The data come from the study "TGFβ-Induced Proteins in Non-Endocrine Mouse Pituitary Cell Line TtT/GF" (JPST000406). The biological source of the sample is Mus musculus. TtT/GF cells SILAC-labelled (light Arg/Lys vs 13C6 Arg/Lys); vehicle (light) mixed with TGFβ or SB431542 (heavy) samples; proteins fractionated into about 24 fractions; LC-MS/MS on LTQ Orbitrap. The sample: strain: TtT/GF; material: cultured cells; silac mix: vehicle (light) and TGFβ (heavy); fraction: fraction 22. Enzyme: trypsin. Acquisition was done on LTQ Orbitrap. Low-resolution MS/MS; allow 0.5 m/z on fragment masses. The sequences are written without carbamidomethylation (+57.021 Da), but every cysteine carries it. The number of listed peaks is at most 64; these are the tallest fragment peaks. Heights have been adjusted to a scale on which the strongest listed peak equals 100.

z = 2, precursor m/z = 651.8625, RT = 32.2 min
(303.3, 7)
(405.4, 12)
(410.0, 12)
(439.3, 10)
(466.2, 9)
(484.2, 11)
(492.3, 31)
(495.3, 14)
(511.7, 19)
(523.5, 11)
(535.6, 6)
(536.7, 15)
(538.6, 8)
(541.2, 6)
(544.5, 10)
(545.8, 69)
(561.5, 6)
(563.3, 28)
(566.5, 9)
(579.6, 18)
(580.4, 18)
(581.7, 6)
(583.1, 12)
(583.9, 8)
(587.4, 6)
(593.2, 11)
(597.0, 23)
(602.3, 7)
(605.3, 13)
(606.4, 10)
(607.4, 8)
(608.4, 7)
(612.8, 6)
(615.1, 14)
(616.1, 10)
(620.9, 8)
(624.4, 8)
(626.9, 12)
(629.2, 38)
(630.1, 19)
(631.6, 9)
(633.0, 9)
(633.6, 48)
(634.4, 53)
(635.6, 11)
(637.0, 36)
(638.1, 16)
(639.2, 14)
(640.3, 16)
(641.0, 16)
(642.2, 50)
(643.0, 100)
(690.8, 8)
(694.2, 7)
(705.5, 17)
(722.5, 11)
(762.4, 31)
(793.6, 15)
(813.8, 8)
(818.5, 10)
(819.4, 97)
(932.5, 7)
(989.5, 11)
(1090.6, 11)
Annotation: 405.4 [y3], 492.3 [y4], 563.3 [y5], 634.4 [y6], 705.5 [y7], 762.4 [y8], 819.4 [y9], 932.5 [y10], 989.5 [y11], 495.3 [y11^2], 1090.6 [y12], 545.8 [y12^2], 602.3 [y13^2], 484.2 [b5], 541.2 [b6], 722.5 [b9-H2O], 793.6 [b10-H2O], 643.0 [precursor-H2O^2], 635.6 [y6 isotope]
Top candidate: VLTGLGGAAASSHR[Label:13C(6)] (99%)
Mods: a heavy SILAC label on R14
Molecular formula: C48[13C]6H93N19O18
Mass error: -3.3 ppm
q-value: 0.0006
Protein: HEAT repeat-containing protein 5B (Heatr5b, Q8C547)
Taxon: Mus musculus
Precursor neutral mass: 1301.710 Da